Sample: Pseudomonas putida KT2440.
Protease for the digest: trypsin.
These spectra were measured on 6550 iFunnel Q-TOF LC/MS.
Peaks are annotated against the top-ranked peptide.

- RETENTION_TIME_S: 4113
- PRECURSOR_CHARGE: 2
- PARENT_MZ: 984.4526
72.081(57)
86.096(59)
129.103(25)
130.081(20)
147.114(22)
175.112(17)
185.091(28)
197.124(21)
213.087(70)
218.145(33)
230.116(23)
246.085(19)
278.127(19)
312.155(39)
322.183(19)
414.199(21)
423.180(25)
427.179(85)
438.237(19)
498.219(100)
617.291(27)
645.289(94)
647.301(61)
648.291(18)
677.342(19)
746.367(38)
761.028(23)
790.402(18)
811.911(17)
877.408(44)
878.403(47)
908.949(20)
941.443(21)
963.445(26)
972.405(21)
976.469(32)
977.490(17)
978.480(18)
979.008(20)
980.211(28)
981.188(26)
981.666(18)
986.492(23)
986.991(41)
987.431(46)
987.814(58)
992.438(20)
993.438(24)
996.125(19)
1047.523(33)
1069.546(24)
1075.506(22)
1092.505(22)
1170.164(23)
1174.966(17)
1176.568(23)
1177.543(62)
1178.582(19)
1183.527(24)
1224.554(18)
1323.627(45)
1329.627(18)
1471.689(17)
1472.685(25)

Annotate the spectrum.
147.114 y1; 647.301 y6; 746.367 y7; 877.408 y8; 976.469 y9; 1047.523 y10; 1176.568 y11; 1323.627 y12; 213.087 b2; 312.155 b3; 427.179 b4; 498.219 b5; 645.289 b6; 992.438 b9; 129.103 y1-H2O; 185.091 a2; 617.291 a6; 414.199 internal VNAE; 72.081 V immonium; 878.403 y8 isotope; 993.438 b9 isotope

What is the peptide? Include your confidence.
DPVDAFFEAVMVNAEDAK - confident

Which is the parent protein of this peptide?
Glycine--tRNA ligase beta subunit (glyS, Q88RR9), residues 641 to 658.

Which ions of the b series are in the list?
b2, b3, b4, b5, b6 and b9.

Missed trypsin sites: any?
Zero.

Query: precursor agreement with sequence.
The calculated m/z is 984.4564, so the error is -3.9 ppm.